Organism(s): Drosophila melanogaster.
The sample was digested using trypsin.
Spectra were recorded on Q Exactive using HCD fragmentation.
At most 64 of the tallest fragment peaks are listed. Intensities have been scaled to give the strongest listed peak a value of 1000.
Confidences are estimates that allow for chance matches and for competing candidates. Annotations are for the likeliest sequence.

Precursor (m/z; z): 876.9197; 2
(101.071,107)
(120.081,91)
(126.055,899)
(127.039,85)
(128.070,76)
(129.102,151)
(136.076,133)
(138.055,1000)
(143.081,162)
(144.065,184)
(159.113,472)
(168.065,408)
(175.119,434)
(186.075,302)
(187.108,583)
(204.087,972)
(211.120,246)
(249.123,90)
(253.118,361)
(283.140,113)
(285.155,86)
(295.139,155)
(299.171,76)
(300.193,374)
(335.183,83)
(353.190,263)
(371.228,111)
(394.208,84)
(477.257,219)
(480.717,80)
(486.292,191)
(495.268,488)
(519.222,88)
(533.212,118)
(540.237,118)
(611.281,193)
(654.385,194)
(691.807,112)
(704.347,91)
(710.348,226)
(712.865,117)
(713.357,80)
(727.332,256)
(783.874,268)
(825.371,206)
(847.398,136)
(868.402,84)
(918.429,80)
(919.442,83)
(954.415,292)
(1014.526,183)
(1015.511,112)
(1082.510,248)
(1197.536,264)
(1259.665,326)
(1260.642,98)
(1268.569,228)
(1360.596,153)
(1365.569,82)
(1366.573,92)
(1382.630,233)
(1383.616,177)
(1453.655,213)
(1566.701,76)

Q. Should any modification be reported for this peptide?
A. No, none.

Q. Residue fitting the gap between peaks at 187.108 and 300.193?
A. The observed gap, 113.085, agrees with the residue mass of leucine or isoleucine (L/I), 113.084.

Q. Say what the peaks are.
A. y1 +R = 175.119, y4 +SYD = 540.237, y5 +A = 611.281, y6 +V = 710.348, y7 +D = 825.371, y8 +E = 954.415, y9 +K = 1082.510, y10 +D = 1197.536, y11 +A = 1268.569, y12 +N = 1382.630, y12(2+) = 691.807, y13 +A = 1453.655, y13(2+) = 727.332, y14(2+) +L = 783.874, b2 +SV = 187.108, b3 +L = 300.193, b4 +A = 371.228, a2 = 159.113, precursor-NH3(2+) = 868.402, internal-LAN = 299.171, imm Y = 136.076

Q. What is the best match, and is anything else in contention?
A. {"SVLANADKEDVASYDR": "99%"}